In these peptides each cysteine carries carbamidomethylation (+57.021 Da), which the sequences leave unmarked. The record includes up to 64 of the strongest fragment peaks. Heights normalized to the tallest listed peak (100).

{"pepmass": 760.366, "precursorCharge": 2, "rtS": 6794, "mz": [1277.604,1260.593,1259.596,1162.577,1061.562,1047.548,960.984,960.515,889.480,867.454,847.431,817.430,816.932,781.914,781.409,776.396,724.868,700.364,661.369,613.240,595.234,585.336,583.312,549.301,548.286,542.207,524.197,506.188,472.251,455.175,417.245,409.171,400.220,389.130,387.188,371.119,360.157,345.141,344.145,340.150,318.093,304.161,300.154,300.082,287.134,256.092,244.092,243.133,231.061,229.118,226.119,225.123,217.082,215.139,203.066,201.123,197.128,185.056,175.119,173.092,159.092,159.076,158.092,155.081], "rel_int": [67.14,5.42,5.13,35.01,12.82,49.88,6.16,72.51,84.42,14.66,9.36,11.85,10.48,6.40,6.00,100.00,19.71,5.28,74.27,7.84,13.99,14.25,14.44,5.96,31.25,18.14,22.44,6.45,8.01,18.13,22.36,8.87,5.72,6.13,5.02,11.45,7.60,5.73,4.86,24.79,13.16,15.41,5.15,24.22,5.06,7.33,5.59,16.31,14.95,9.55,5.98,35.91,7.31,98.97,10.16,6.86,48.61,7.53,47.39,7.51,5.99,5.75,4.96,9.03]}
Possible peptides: {"ELDDSAIDLMLER": "99%"}
Molecular formula: C63H106N16O25S; Theoretical neutral mass: 1518.7236 Da; Bonds covered: 11 of 12; Protein: Transglycosylase, Slt family (SPO3555, Q5LMK8); Protein positions: 252-264; Taxon: Ruegeria pomeroyi; Precursor neutral mass: 1518.717 Da; Order not shown by the fragments: E1-L2
Annotated peaks: 158.092 y1-NH3, 159.076 SA internal, 175.119 y1, 185.056 DS-H2O internal, 201.123 LD-CO internal, 203.066 DS internal, 215.139 a2, 225.123 b2-H2O, 229.118 LD internal, 231.061 DD internal, 243.133 b2, 287.134 y2-NH3, 300.082 DDS-H2O internal, 300.154 AID internal, 304.161 y2, 318.093 DDS internal, 340.150 b3-H2O, 344.145 LDD internal, 360.157 DLM internal, 387.188 DSAI internal, 389.130 DDSA internal, 400.220 y3-NH3, 417.245 y3, 455.175 b4-H2O, 472.251 y8-NH3²⁺, 542.207 b5-H2O, 548.286 y4, 613.240 b6-H2O, 661.369 y5, 776.396 y6, 889.480 y7, 960.515 y8, 1047.548 y9, 1162.577 y10, 1259.596 y11-H2O, 1260.593 y11-H2O M+1, 1277.604 y11
Probable second peptide in the scan: TDAGLTLFDLPAER (2+, m/z 759.89): 217.082 b2, 345.141 b4, 585.336 y5, 700.364 y6, 847.431 y7, 1061.562 y9

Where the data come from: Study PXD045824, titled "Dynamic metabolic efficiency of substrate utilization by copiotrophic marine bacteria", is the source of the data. Species in the dataset: Alteromonas macleodii and Ruegeria pomeroyi DSS-3. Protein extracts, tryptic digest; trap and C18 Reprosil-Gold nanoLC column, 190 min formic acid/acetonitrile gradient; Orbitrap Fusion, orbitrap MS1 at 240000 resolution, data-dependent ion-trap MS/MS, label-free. Conditions of this sample: strain: DSS-3; material: cells; medium: glucose + acetate. Enzyme: trypsin. Spectrometer: Orbitrap Fusion.